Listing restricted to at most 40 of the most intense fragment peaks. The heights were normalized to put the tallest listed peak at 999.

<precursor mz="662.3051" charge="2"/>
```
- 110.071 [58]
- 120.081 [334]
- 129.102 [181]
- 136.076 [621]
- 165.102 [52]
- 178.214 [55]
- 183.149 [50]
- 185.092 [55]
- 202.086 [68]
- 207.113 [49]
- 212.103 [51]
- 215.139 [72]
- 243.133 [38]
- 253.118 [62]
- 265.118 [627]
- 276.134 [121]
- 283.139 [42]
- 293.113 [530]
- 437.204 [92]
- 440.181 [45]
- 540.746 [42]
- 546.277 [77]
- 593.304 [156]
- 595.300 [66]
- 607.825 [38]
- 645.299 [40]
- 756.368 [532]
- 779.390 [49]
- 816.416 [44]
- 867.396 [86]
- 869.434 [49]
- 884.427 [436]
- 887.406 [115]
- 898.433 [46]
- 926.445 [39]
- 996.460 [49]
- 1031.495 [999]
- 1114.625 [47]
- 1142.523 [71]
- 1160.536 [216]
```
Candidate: YEFQYRPSFS (99%)
Modified residues: none | Chemical formula: C63H82N14O18 | Precursor mass error: +1.9 ppm | Explained intensity: 81% | Bonds covered: 7 of 9 | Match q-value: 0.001 | Source protein: Liver carboxylesterase 1 (CES1, P23141) | Residues: 447-456 | Neutral mass: 1322.596 Da | Order taken from the database: P7-S8, F9-S10
Ion assignments: 120.081 (immonium F) | 136.076 (immonium Y) | 185.092 (int PS) | 253.118 (y2) | 265.118 (a2) | 276.134 (int FQ) | 293.113 (b2) | 437.204 (y4) | 440.181 (b3) | 593.304 (y5) | 595.300 (int FQYR) | 756.368 (y6) | 867.396 (y7-NH3) | 884.427 (y7) | 887.406 (b6) | 1031.495 (y8) | 1142.523 (y9-H2O) | 1160.536 (y9)

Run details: Species sampled: Homo sapiens. Conditions of this sample: extract: HLA-I bound peptides (immunoprecipitation). Keep in mind that nobody digested this sample with a protease before measuring it. Which instrument and fragmentation? Orbitrap Fusion Lumos and HCD.